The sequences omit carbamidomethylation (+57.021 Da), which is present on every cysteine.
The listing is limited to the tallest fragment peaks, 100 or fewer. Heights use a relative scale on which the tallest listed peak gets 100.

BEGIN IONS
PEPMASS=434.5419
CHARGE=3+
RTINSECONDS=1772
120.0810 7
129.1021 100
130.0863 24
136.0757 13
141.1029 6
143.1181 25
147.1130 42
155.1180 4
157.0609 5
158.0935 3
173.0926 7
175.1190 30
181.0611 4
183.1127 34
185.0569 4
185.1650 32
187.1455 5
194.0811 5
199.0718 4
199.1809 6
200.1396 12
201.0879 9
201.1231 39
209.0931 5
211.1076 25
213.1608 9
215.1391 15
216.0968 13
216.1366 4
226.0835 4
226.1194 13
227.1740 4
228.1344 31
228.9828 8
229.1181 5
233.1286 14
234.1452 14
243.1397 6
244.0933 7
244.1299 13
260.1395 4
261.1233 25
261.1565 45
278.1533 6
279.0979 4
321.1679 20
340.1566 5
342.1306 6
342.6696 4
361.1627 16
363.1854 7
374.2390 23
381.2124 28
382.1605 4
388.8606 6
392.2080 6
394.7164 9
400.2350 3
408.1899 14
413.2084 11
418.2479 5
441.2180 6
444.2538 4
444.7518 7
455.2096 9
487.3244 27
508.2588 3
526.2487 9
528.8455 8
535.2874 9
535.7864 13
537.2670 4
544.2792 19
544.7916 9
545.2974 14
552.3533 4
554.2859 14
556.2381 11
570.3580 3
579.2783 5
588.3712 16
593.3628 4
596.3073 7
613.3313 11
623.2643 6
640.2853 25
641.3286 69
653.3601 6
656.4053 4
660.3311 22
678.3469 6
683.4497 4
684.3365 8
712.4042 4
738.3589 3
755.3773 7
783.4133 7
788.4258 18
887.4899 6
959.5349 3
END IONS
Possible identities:
  M[Oxidation]EEIVKDYMK, probability 90%
Observed mass: 1300.604 Da
Order taken from the database: M1-I4
Assignments: 129.1021 (y1-H2O+), 130.0863 (y1-NH3+), 136.0757 (imm(Y)), 147.1130 (y1+), 261.1233 (y2-NH3+), 278.1533 (y2+), 342.1306 (b3-CH4SO+), 342.6696 (y5++), 392.2080 (y6++), 413.2084 (precursor-CH4SO+++), 441.2180 (y3+), 554.2859 (b5-CH4SO+), 556.2381 (y4+), 684.3365 (y5+), 783.4133 (y6+)

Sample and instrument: The sample: organism: Metallosphaera javensis; material: whole cells; treatment: none (host monoculture). Enzyme used for proteolysis: trypsin. Acquisition: HCD on Orbitrap Exploris 480.